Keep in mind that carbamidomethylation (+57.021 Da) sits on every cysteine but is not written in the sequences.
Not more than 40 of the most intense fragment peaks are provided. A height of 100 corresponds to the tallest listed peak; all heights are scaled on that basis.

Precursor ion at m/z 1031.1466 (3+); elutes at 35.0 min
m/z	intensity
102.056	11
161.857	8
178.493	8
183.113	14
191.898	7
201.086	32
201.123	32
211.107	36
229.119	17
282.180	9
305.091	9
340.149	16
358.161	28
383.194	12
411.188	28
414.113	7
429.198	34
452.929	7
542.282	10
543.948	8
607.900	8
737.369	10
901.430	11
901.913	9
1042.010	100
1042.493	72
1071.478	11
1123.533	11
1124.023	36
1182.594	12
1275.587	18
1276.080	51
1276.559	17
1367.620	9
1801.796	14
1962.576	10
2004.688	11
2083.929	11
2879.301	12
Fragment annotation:
a1	102.056
int EA	201.086
a2	201.123
b2-H2O	211.107
b2	229.119
int PLA	282.180
int SGC	305.091
b3-H2O	340.149
b3	358.161
b4-H2O	411.188
b4	429.198
b5	542.282
y5	737.369
y16++	901.430
y19++	1042.010
y20++	1123.533
y9	1182.594
y23++	1275.587
y23++ isotope	1276.080
y25++	1367.620
Rank 1: EVEALSGCYPLASGSSTAEETSKNWVYR (0.90)
Modifications: only the fixed ones
Error: -2.0 ppm
Matched intensity: 63%
Bond coverage: 9 of 27
Source protein: Spermatid maturation protein 1 (SPEM1, Q8N4L4)
Precursor neutral mass: 3090.418 Da
Order not fixed by the main ion series: E1-V2, S6-C8, P10-A12, S13-E19, E20-K23, N24-R28

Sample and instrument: Biological source: Homo sapiens. Cleavage enzyme: trypsin. The fragmentation method was HCD.